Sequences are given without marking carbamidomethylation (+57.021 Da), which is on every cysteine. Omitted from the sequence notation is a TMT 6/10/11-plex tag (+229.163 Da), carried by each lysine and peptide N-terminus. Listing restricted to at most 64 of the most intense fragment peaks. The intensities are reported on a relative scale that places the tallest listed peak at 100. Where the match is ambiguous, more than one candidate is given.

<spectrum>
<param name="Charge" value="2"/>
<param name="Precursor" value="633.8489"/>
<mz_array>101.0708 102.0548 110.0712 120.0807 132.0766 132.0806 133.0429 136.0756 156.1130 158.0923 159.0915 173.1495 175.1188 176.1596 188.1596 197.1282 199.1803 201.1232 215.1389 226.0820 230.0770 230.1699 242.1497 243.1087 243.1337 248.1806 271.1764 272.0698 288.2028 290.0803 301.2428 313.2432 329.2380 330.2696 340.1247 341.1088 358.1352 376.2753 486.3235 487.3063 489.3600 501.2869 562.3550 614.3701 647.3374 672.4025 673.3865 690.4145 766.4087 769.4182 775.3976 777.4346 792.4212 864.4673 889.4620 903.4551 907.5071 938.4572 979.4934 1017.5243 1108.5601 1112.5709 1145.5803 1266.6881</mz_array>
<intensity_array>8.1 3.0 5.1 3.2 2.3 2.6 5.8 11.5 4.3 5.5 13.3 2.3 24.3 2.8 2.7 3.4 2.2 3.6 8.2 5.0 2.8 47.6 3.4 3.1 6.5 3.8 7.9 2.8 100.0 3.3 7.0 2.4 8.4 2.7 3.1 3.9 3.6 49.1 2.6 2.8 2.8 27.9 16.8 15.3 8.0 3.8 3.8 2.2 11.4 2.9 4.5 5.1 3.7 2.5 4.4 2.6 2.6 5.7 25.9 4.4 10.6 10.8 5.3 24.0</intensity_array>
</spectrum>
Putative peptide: VGDLYSDLR (confidence 0.99)
Formula: C53[13C]4H92N13[15N]O18
Calculated mass: 1265.6819 Da
Error: +1.1 ppm
Share of listed intensity explained: 56%
Backbone bonds with an ion: 7 of 8
Protein match: Spectrin beta chain, non-erythrocytic 2 (SPTBN2, O15020)
Position in protein: 78-86
Taxon: Homo sapiens
Residues whose order the peaks leave open: G2-D3
Peak assignments: 288.2028 -> y2; 230.1699 -> cleaved tag; 501.2869 -> b3; 979.4934 -> b7; 175.1188 -> y1; 1266.6881 -> parent; 614.3701 -> b4; 136.0756 -> immonium Y; 766.4087 -> y6; 329.2380 -> b1; 271.1764 -> y2-NH3; 301.2428 -> a1; 938.4572 -> y8; 158.0923 -> y1-NH3; 777.4346 -> b5; 864.4673 -> b6

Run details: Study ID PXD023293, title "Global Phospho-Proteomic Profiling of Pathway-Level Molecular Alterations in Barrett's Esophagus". The sample was taken from Homo sapiens. Experimental condition: material: esophageal biopsy; multiplexed: Barrett's esophagus, paired adjacent normal and non-Barrett's control biopsies. Cleavage enzyme: trypsin. Mass spectrometer: Q Exactive HF-X. Fragments with a clear isotope pattern were recalculated as singly charged ions.